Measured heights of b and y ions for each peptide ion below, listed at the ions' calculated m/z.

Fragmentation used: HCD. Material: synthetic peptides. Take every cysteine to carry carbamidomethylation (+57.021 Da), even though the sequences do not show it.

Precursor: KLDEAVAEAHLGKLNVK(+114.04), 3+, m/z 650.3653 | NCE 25
```
242.186 0.130 (b2+)
261.156 0.840 (y1+)
294.179 0.020 (y4++)
357.213 0.140 (b3+)
360.224 0.240 (y2+)
474.267 0.110 (y3+)
511.809 0.250 (y8++)
532.772 0.870 (b10++)
547.327 0.490 (y9++)
557.293 0.070 (b5+)
587.351 0.060 (y4+)
589.314 0.360 (b11++)
611.849 0.060 (y10++)
617.825 0.050 (b12++)
647.367 0.140 (y11++)
656.361 0.120 (b6+)
681.872 0.100 (b13++)
696.902 0.090 (y12++)
715.446 0.080 (y5+)
727.398 0.090 (b7+)
732.420 0.200 (y13++)
738.414 0.110 (b14++)
772.468 0.660 (y6+)
795.436 0.280 (b15++)
796.941 0.260 (y14++)
844.970 0.610 (b16++)
854.455 1.000 (y15++)
856.441 0.270 (b8+)
885.552 0.460 (y7+)
910.997 0.780 (y16++)
927.478 0.350 (b9+)
1022.611 0.110 (y8+)
1064.537 0.040 (b10+)
1093.648 0.060 (y9+)
1293.727 0.040 (y11+)
```

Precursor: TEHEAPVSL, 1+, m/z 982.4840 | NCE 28
```
368.156 0.150 (b3+)
415.255 0.130 (y4+)
486.292 0.100 (y5+)
497.199 0.410 (b4+)
568.236 1.000 (b5+)
665.289 0.060 (b6+)
752.394 0.140 (y7+)
764.357 0.180 (b7+)
851.389 0.080 (b8+)
```

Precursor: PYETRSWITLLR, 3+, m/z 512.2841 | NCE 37
```
175.119 0.260 (y1+)
261.123 0.040 (b2+)
288.203 0.050 (y2+)
401.287 0.050 (y3+)
502.335 0.200 (y4+)
522.819 0.020 (y8++)
573.343 0.430 (y9++)
615.419 0.100 (y5+)
637.864 0.400 (y10++)
719.396 1.000 (y11++)
734.347 0.010 (b6+)
801.498 0.060 (y6+)
888.530 0.130 (y7+)
920.426 0.020 (b7+)
```

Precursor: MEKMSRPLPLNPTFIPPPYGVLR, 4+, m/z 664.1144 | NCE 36
```
175.119 0.120 (y1+)
261.090 0.110 (b2+)
288.203 0.040 (y2+)
352.708 0.190 (y6++)
401.235 0.610 (y7++)
444.293 0.110 (y4+)
449.761 0.460 (y8++)
487.252 0.090 (b8++)
535.778 0.050 (b9++)
592.320 0.160 (b10++)
607.356 0.120 (y5+)
649.341 0.490 (b11++)
697.868 0.040 (b12++)
704.409 0.620 (y6+)
748.392 0.120 (b13++)
763.359 0.050 (b6+)
801.462 0.630 (y7+)
821.926 0.110 (b14++)
841.470 0.030 (y22+++)
878.468 0.030 (b15++)
898.515 1.000 (y8+)
973.496 0.140 (b8+)
975.521 0.020 (b17++)
1011.599 0.030 (y9+)
1070.549 0.030 (b9+)
1158.667 0.030 (y10+)
1183.633 0.060 (b10+)
1297.676 0.180 (b11+)
```

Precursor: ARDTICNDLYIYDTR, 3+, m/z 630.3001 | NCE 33
```
175.119 0.140 (y1+)
228.146 0.020 (b2+)
276.167 1.000 (y2+)
334.174 0.020 (y5++)
359.171 0.010 (b6++)
391.194 0.120 (y3+)
444.220 0.110 (b4+)
473.706 0.190 (b8++)
554.257 0.570 (y4+)
557.304 0.390 (b5+)
667.341 0.670 (y5+)
717.335 0.150 (b6+)
830.404 0.880 (y6+)
943.488 0.150 (y7+)
946.405 0.930 (b8+)
1058.515 0.060 (y8+)
1059.489 0.310 (b9+)
1172.558 0.030 (y9+)
1222.552 0.120 (b10+)
1335.636 0.020 (b11+)
```

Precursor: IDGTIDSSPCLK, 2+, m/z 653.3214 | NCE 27
```
147.113 0.060 (y1+)
229.118 0.370 (b2+)
260.197 0.030 (y2+)
286.140 0.140 (b3+)
387.187 0.340 (b4+)
420.228 0.030 (y3+)
460.231 0.040 (y8++)
500.271 0.050 (b5+)
517.280 0.340 (y4+)
539.266 0.020 (y10++)
596.779 0.020 (y11++)
604.312 0.160 (y5+)
615.298 0.040 (b6+)
691.344 0.370 (y6+)
789.362 0.020 (b8+)
806.371 1.000 (y7+)
919.455 0.530 (y8+)
1020.503 0.080 (y9+)
1077.525 0.340 (y10+)
1192.551 0.250 (y11+)
```

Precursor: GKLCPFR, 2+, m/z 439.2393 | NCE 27
```
175.119 0.080 (y1+)
186.124 0.390 (b2+)
299.208 0.150 (b3+)
322.187 0.010 (y2+)
346.681 0.020 (y5++)
410.729 0.100 (y6++)
419.240 0.370 (y3+)
459.238 0.060 (b4+)
579.271 0.640 (y4+)
692.355 1.000 (y5+)
```

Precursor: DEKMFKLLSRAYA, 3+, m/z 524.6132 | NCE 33
```
245.077 0.240 (b2+)
253.118 0.060 (y2+)
340.690 0.050 (y6++)
373.172 0.110 (b3+)
390.191 0.060 (b6++)
397.232 0.040 (y7++)
446.733 0.220 (b7++)
461.279 0.130 (y8++)
503.276 0.040 (b8++)
504.212 0.250 (b4+)
534.814 0.090 (y9++)
567.289 0.870 (y5+)
600.334 0.170 (y10++)
624.842 0.010 (b10++)
651.281 0.170 (b5+)
660.361 0.020 (b11++)
664.381 0.280 (y11++)
680.373 1.000 (y6+)
728.903 0.030 (y12++)
741.892 0.020 (b12++)
779.376 0.080 (b6+)
793.457 0.410 (y7+)
892.460 0.030 (b7+)
921.552 0.050 (y8+)
1068.620 0.030 (y9+)
```

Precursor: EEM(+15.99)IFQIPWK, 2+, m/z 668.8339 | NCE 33
```
147.113 0.070 (y1+)
259.092 0.050 (b2+)
333.192 0.120 (y2+)
406.128 0.130 (b3+)
430.245 1.000 (y3+)
519.212 0.020 (b4+)
539.791 0.020 (y8++)
543.329 0.150 (y4+)
666.280 0.010 (b5+)
671.388 0.110 (y5+)
794.339 0.010 (b6+)
818.456 0.390 (y6+)
931.540 0.140 (y7+)
1078.575 0.030 (y8+)
```

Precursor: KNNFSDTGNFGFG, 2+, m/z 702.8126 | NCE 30
```
223.108 1.000 (y2+)
280.129 0.170 (y3+)
357.188 0.110 (b3+)
427.198 0.140 (y4+)
489.717 0.110 (b9++)
504.257 0.120 (b4+)
541.241 0.100 (y5+)
563.252 0.210 (b10++)
591.289 0.090 (b5+)
591.762 0.110 (b11++)
706.315 0.230 (b6+)
807.363 0.080 (b7+)
864.385 0.140 (b8+)
978.428 0.700 (b9+)
1125.496 0.250 (b10+)
1182.517 0.840 (b11+)
```

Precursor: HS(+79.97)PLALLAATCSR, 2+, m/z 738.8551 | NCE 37
```
175.119 0.210 (y1+)
262.151 0.070 (y2+)
305.065 0.810 (b2+)
422.182 0.030 (y3+)
515.201 0.100 (b4+)
523.229 0.110 (y4+)
586.238 0.070 (b5+)
594.266 0.160 (y5+)
665.304 0.380 (y6+)
699.323 0.040 (b6+)
778.388 0.440 (y7+)
891.472 0.460 (y8+)
962.509 0.520 (y9+)
1075.593 0.150 (y10+)
1172.646 1.000 (y11+)
```

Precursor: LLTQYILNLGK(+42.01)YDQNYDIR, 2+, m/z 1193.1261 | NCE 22
```
175.119 0.190 (y1+)
288.203 0.140 (y2+)
403.230 0.140 (y3+)
566.293 0.050 (y4+)
619.345 0.280 (b5+)
680.336 0.150 (y5+)
732.429 0.370 (b6+)
808.395 0.110 (y6+)
845.513 0.210 (b7+)
923.422 0.270 (y7+)
959.556 0.190 (b8+)
965.489 0.040 (y15++)
1029.518 0.090 (y16++)
1072.640 0.530 (b9+)
1080.042 0.190 (y17++)
1086.485 0.420 (y8+)
1129.662 0.040 (b10+)
1256.591 0.160 (y9+)
1299.767 0.190 (b11+)
1313.612 1.000 (y10+)
1426.696 0.290 (y11+)
1462.830 0.100 (b12+)
1540.739 0.440 (y12+)
1653.823 0.330 (y13+)
1705.916 0.030 (b14+)
1766.907 0.100 (y14+)
1929.970 0.030 (y15+)
```